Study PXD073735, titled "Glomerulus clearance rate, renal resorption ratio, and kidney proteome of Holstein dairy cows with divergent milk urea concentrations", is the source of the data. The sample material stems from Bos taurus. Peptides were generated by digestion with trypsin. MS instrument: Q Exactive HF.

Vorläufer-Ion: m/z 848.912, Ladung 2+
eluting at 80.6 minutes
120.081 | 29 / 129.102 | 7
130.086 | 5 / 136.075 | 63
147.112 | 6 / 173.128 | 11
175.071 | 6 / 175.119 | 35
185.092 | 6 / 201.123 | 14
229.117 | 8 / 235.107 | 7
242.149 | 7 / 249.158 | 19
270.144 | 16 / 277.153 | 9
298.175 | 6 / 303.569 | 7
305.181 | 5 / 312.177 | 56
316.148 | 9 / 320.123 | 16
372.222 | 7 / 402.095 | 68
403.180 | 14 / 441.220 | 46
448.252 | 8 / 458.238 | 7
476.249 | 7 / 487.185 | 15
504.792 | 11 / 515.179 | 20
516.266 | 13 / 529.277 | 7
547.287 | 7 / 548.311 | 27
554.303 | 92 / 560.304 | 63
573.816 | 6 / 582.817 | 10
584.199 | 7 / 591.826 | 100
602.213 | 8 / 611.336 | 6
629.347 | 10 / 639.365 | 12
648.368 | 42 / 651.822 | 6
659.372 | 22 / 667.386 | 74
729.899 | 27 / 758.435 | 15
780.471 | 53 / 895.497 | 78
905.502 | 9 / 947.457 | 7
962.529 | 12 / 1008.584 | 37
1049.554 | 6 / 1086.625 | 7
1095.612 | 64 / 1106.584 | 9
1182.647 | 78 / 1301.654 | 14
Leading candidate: SC(triox)YLSSLDLLLEHR 90%
Elemental formula: C72H117N19O26S; Share of listed intensity explained: 76%; Cleavages seen: 12 of 13; Species: Bos taurus; Stretches of unproven order: S1-C2
Peak labels: 136.075 immonium Y | 173.128 internal LS-CO | 175.071 internal SS | 175.119 y1 | 201.123 internal LS | 229.117 internal LD | 249.158 internal YL-CO | 277.153 internal YL | 312.177 y2 | 316.148 internal SLD | 402.095 b3 | 403.180 internal SSLD | 441.220 y3 | 448.252 y7²⁺ | 487.185 a4 | 504.792 y8²⁺ | 515.179 b4 | 548.311 y9²⁺ | 554.303 y4 | 582.817 y10-H2O²⁺ | 584.199 b5-H2O | 591.826 y10²⁺ | 602.213 b5 | 639.365 y11-H2O²⁺ | 648.368 y11²⁺ | 667.386 y5 | 729.899 y12²⁺ | 780.471 y6 | 895.497 y7 | 1008.584 y8 | 1095.612 y9 | 1182.647 y10